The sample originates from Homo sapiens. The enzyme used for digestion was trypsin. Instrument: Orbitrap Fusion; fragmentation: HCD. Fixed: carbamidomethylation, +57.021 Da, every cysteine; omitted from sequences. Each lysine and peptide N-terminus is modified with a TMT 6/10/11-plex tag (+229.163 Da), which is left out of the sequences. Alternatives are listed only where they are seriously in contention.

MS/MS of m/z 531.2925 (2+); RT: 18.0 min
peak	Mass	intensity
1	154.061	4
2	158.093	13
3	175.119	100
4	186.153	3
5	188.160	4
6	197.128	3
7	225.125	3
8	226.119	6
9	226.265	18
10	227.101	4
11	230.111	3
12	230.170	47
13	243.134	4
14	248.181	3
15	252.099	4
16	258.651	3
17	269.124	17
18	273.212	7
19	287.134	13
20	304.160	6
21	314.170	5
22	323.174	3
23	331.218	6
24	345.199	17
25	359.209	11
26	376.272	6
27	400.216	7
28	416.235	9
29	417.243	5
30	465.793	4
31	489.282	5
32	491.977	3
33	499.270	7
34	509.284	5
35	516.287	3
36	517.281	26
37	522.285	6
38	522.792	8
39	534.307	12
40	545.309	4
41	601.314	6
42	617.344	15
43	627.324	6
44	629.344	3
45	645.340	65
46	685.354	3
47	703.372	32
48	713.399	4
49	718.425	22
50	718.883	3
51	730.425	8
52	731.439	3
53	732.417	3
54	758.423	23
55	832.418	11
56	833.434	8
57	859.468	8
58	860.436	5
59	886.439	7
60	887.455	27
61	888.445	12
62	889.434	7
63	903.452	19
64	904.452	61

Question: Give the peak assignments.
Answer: 175.119 = y1 | 304.160 = y2 | 417.243 = y3 | 545.309 = y4 | 703.372 = y6 | 359.209 = b1 | 416.235 = b2 | 517.281 = b3 | 645.340 = b4 | 758.423 = b5 | 887.455 = b6 | 158.093 = y1-NH3 | 287.134 = y2-NH3 | 400.216 = y3-NH3 | 685.354 = y6-H2O | 499.270 = b3-H2O | 627.324 = b4-H2O | 331.218 = a1 | 489.282 = a3 | 617.344 = a4 | 730.425 = a5 | 859.468 = a6 | 522.285 = p-H2O++ | 225.125 = int(LE-H2O) | 243.134 = int(LE) | 230.170 = whole tag

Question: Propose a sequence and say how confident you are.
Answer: EGTQLER [firm]

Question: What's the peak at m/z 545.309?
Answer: What appears at m/z 545.309 is y4, namely the last 4 residues (QLER), charge 1+.

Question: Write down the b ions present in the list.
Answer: b1, b2, b3, b4, b5 and b6.

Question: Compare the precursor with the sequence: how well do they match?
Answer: By calculation the m/z is 531.2931, which means an error of -1.1 ppm.

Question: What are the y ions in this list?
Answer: y1, y2, y3, y4 and y6.